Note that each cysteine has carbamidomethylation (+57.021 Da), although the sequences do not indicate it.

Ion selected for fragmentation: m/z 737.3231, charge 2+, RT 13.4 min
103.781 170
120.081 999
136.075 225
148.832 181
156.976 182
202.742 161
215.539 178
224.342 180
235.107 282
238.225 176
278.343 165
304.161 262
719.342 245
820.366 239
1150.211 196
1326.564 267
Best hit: FSSSGSTTVSNDER - moderate
Measured neutral mass: 1472.632 Da
Peak assignments:
103.781 170 ?
120.081 999 Imm-F
136.075 225 ?
148.832 181 ?
156.976 182 ?
202.742 161 ?
215.539 178 ?
224.342 180 ?
235.107 282 b2
238.225 176 ?
278.343 165 ?
304.161 262 y2
719.342 245 y6
820.366 239 y7
1150.211 196 ?
1326.564 267 y13

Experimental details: Digested with trypsin. Instrument and fragmentation method: Q Exactive HF, HCD.